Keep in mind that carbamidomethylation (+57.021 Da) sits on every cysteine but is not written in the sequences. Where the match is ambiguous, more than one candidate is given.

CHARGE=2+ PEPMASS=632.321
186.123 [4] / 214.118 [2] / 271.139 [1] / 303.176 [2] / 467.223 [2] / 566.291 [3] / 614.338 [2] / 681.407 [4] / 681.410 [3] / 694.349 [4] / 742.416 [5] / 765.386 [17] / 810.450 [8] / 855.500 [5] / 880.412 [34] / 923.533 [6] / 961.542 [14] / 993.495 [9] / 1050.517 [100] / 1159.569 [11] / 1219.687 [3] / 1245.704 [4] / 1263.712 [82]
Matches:
1) NVGIDAQVYER (99%)
Modifications: none
Theoretical neutral mass: 1262.6255 Da
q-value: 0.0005
Organism: Physcomitrium patens
Order taken from the database: N1-V2, Y9-R11
Peaks accounted for:
186.123 [4] [a2] / 214.118 [2] [b2] / 271.139 [1] [b3] / 303.176 [2] [none] / 467.223 [2] [y3] / 566.291 [3] [y4] / 614.338 [2] [none] / 681.407 [4] [none] / 681.410 [3] [none] / 694.349 [4] [y5] / 742.416 [5] [none] / 765.386 [17] [y6] / 810.450 [8] [none] / 855.500 [5] [none] / 880.412 [34] [y7] / 923.533 [6] [none] / 961.542 [14] [none] / 993.495 [9] [y8] / 1050.517 [100] [y9] / 1159.569 [11] [none] / 1219.687 [3] [none] / 1245.704 [4] [none] / 1263.712 [82] [none]

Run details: The biological material was derived from Physcomitrium patens. The peptides result from digestion with trypsin. Spectrometer: LTQ Orbitrap Velos.